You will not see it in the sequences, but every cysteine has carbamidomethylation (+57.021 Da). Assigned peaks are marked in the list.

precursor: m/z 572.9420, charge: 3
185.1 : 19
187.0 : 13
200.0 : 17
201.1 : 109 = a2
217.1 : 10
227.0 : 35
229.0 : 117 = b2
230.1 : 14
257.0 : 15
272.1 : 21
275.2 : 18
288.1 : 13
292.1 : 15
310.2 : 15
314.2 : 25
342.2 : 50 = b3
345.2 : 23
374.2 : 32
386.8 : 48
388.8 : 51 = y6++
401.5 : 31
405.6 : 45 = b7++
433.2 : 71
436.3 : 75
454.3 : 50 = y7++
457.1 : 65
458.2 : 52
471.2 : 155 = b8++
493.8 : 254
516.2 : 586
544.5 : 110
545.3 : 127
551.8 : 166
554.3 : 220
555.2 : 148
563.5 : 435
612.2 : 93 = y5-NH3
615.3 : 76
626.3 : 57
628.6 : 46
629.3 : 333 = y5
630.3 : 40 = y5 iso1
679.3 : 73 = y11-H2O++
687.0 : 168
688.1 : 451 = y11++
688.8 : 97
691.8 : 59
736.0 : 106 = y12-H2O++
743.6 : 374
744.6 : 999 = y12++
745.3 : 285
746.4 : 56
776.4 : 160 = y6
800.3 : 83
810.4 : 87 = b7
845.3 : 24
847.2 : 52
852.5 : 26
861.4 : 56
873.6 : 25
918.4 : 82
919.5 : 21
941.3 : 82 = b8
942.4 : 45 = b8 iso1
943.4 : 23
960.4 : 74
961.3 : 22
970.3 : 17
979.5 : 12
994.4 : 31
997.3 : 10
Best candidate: DLISHDEMFSDIYK[+4.0251] (99%)
Mods: a SILAC label on K14
Calculated mass: 1715.8014 Da
Intensity explained: 41%
Backbone bonds with an ion: 5 of 13
Observed mass: 1715.804 Da
Residues whose order the peaks leave open: D1-L2, S4-E7, S10-K14

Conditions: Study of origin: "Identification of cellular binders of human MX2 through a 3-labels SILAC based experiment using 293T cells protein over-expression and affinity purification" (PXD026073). The sample was prepared from Homo sapiens. Digestion was done with trypsin. MS instrument: LTQ Orbitrap Velos. Expect fragment mass errors of up to 0.5 m/z.